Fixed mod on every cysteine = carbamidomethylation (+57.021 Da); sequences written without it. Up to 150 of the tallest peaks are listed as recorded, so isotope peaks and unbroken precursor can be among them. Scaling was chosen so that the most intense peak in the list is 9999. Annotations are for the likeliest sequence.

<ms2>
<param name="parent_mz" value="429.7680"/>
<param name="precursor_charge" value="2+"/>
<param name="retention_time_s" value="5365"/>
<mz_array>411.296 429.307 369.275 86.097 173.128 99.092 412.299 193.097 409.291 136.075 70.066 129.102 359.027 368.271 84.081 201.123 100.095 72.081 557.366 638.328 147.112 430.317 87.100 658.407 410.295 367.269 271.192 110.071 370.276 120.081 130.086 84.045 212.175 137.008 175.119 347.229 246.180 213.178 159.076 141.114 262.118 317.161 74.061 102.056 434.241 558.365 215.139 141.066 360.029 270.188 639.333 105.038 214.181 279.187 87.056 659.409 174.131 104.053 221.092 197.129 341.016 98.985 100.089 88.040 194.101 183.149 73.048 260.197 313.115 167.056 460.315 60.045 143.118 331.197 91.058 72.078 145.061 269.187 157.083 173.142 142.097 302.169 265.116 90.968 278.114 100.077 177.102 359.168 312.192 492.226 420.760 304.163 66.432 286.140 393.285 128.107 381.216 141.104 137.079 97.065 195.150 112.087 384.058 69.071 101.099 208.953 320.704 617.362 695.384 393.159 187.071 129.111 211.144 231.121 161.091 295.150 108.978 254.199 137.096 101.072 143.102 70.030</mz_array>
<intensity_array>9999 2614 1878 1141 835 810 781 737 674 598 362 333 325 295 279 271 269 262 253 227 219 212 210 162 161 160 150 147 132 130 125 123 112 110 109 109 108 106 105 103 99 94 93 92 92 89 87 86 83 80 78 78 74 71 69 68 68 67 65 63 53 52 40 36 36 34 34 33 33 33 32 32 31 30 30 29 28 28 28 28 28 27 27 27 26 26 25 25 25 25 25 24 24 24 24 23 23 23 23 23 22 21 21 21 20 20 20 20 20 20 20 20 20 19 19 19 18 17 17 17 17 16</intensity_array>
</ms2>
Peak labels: imm L/I at 86.097, a2 at 173.128, imm P at 70.066, y1-H2O at 129.102, imm K-NH3 at 84.081, b2 at 201.123, y5 at 557.366, y1 at 147.112, imm L/I iso1 at 87.100, y6 at 658.407, y1-NH3 at 130.086, y3 at 347.229, imm T at 74.061, y5 iso1 at 558.365, y5 2+ at 279.187, y6 iso1 at 659.409, a2 iso1 at 174.131, y2 at 260.197, y4 at 460.315, a1 at 60.045, b3 at 302.169, prec-H2O 2+ at 420.760, b4-H2O at 381.216, y6-H2O 2+ at 320.704
Ranking:
1. SLTPLSLK | very high, 99%
Elemental formula: C39H71N9O12; Bond coverage: 6 of 7; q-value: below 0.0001; Measured neutral mass: 857.521 Da; Residues the ladder does not order: S1-L2

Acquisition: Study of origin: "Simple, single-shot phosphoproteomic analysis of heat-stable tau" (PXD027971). The study's record names Macaca mulatta and Rattus norvegicus. Conditions of this sample: material: dorsolateral prefrontal cortex; time: 25.3 years of age; age group: aged; extract: heat-stable fraction, total lysate (unenriched). The digesting enzyme was trypsin. Spectra were acquired on Q Exactive.